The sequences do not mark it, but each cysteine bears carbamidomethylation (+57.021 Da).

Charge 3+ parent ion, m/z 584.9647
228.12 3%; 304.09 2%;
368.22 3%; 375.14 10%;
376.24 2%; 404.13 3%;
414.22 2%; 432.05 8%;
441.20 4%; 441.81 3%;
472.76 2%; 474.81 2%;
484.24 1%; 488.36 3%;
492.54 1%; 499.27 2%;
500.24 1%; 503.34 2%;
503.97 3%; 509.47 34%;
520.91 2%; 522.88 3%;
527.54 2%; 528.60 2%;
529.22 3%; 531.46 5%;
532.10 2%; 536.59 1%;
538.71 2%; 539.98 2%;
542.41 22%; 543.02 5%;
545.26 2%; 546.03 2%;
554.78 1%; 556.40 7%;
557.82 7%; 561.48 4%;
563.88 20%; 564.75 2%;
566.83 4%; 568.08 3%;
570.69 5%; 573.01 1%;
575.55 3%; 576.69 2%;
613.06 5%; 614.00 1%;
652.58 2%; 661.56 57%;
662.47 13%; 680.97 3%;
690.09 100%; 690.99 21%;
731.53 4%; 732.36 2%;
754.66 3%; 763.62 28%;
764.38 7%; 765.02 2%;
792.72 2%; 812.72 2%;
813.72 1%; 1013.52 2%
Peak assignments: -
Best hit: none found

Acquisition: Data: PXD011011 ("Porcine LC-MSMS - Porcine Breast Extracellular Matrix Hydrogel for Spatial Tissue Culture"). Source species: Sus scrofa domesticus. The sample: material: decellularized breast fatty tissue extracellular matrix. The protease here was trypsin. Which instrument? LTQ Orbitrap Elite. Fragment masses are of low resolution, good to about 0.5 m/z.